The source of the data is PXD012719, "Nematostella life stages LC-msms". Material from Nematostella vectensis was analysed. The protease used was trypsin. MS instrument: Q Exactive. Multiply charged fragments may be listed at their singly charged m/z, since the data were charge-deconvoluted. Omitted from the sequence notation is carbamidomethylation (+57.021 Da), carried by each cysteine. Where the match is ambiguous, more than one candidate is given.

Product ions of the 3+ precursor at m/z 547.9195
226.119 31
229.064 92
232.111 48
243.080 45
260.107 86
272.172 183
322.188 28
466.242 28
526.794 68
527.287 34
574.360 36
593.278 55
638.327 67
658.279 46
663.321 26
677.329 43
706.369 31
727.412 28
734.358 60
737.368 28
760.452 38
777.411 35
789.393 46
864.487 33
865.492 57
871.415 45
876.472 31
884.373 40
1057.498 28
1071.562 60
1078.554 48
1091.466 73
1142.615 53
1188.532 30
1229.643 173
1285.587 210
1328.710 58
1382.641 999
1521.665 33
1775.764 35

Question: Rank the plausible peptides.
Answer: VCPPMWHASQWSR
Confidence: confident, 99%

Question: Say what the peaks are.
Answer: a2 (232.111); b2 (260.107); y5 (663.321); y6 (734.358); y7 (871.415); y8 (1057.498); y9 (1188.532); y10 (1285.587); y11 (1382.641)

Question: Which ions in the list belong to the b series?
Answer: b2.